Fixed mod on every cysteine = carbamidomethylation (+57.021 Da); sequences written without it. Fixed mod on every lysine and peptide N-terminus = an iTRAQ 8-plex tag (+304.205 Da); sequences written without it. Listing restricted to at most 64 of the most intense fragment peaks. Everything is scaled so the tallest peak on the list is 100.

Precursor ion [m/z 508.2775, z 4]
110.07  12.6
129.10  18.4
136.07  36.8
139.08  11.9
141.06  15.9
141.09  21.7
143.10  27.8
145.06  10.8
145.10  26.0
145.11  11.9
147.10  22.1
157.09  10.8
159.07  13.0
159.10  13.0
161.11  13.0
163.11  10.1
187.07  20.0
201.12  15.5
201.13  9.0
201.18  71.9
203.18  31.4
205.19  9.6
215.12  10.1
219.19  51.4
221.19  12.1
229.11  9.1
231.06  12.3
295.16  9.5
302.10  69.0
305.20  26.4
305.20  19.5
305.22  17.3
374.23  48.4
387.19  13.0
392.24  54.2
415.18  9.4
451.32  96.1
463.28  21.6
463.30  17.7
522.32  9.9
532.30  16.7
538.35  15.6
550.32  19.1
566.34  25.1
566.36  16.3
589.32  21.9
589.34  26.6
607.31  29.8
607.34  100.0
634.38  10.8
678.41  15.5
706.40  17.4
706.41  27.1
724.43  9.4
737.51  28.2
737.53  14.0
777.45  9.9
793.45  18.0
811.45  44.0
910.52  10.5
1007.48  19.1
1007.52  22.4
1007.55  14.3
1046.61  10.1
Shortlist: {"SASGVADDLVSGTDK": "confident, 99%"}
Mods: only the fixed ones
Chemical formula: C71[13C]14H144N22[15N]2O32
Calculated monoisotopic mass: 2029.0789 Da
Matched intensity: 40%
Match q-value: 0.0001
Order not fixed by the main ion series: G12-T13
Peak identities: 451.32 [y1], 566.34 [y2], 724.43 [y4], 811.45 [y5], 910.52 [y6], 392.24 [b1], 463.28 [b2], 550.32 [b3], 607.34 [b4], 706.40 [b5], 777.45 [b6], 1007.48 [b8], 793.45 [y5-H2O], 532.30 [b3-H2O], 589.32 [b4-H2O], 522.32 [a3], 678.41 [a5], 302.10 [int ADD], 415.18 [int ADDL]

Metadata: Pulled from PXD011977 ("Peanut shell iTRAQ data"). Source organism: Arachis hypogaea. The sample: run type: fraction series; material: shell; extract: high-pH reversed-phase peptide fraction; itraq channels: mixed treatment conditions. Digestion was done with trypsin. Mass spectrometer: TripleTOF 5600.